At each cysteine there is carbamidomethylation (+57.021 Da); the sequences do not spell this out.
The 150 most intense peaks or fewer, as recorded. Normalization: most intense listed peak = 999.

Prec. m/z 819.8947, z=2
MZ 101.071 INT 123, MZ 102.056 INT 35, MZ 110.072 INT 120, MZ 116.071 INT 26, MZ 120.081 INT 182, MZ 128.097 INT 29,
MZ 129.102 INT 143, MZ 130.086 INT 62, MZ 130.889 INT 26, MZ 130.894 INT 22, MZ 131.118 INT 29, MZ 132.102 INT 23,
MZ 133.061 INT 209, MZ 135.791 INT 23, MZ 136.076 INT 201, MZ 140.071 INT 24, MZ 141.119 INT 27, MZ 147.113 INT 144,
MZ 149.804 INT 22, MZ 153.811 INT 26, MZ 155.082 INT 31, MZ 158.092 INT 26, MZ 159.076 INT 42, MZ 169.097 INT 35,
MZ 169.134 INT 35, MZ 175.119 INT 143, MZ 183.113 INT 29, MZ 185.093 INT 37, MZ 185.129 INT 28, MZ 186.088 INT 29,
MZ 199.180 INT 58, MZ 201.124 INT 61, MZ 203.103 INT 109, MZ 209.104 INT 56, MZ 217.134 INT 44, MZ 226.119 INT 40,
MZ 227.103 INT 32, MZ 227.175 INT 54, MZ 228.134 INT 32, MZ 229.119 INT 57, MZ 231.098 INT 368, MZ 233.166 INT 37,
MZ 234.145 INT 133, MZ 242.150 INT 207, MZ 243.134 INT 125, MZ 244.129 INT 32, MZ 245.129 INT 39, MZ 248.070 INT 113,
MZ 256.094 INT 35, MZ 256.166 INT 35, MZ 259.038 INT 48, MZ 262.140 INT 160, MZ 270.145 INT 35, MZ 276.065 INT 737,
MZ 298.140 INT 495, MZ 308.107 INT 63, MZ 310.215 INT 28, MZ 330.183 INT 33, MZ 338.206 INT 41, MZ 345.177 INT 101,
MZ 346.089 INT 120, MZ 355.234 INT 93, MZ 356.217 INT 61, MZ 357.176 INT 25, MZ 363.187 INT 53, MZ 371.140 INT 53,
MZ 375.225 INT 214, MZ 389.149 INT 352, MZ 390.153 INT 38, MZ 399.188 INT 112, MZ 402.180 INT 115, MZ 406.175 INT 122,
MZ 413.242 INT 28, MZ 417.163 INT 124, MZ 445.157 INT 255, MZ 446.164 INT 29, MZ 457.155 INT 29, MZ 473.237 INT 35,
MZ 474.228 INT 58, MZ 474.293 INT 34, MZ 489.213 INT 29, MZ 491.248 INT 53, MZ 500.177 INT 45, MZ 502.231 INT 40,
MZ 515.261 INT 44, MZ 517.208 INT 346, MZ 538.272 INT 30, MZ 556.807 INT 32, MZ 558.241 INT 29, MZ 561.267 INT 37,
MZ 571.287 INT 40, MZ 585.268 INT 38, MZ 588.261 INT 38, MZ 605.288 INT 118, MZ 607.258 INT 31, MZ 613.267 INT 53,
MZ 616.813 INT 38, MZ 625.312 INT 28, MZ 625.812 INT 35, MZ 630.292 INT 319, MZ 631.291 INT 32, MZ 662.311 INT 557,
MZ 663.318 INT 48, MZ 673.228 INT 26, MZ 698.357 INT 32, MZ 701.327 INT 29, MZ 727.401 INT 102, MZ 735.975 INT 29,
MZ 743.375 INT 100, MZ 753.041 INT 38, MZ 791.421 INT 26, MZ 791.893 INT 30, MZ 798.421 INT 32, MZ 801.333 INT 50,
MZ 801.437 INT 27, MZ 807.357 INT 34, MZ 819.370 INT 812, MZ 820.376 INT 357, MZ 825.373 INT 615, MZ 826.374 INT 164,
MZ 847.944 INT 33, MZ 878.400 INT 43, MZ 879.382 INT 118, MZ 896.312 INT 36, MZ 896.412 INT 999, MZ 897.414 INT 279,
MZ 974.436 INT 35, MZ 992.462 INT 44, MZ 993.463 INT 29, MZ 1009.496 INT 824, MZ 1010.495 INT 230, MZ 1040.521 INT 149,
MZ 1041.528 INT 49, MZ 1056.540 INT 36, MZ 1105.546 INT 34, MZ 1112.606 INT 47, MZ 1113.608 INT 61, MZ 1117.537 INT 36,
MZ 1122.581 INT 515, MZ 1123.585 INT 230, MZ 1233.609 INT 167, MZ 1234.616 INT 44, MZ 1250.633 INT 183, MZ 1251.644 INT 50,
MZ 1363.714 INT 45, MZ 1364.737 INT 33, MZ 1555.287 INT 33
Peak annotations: 147.11 is y1 +K, 234.15 is y2 +S, 363.19 is y3 +E, 491.25 is y4 +Q, 605.29 is y5 +N, 662.31 is y6 +G, 825.37 is y7 +Y, 896.41 is y8 +A, 1009.50 is y9 +L, 1122.58 is y10 +I, 1250.63 is y11 +Q, 1363.71 is y12 +L, 276.07 is b2 +DC, 389.15 is b3 +L, 517.21 is b4 +Q, 630.29 is b5 +I, 743.38 is b6 +L, 129.10 is y1-H2O, 130.09 is y1-NH3, 345.18 is y3-H2O, 473.24 is y4-H2O, 588.26 is y5-NH3, 807.36 is y7-H2O, 878.40 is y8-H2O, 879.38 is y8-NH3, 992.46 is y9-NH3, 1105.55 is y10-NH3, 1233.61 is y11-NH3, 616.81 is y11-H2O++, 371.14 is b3-H2O, 500.18 is b4-NH3, 613.27 is b5-NH3, 248.07 is a2, 489.21 is a4, 185.13 is int. LA, 199.18 is int. IL-CO, 227.18 is int. IL, 242.15 is int. LQ, 355.23 is int. LQI, 402.18 is int. CLQ, 406.18 is int. AYGN, 515.26 is int. CLQI, 101.07 is imm Q, 102.06 is imm E, 136.08 is imm Y, 390.15 is b3 iso1, 631.29 is b5 iso1, 663.32 is y6 iso1, 826.37 is y7 iso1, 897.41 is y8 iso1, 993.46 is y9-NH3 iso1, 1010.50 is y9 iso1, 1123.59 is y10 iso1, 1234.62 is y11-NH3 iso1, 1251.64 is y11 iso1
ID: DCLQILAYGNQESK
Match probability: 0.50
Alternative assignments: DCLQLLAYGNQESK (0.50)
Mass alone cannot separate the I and L versions.
Measured neutral mass: 1637.775 Da

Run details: Sample source (organism): Homo sapiens. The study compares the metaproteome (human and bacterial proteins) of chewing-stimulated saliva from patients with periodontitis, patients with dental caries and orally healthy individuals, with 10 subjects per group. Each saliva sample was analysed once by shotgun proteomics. The fragments were produced by HCD.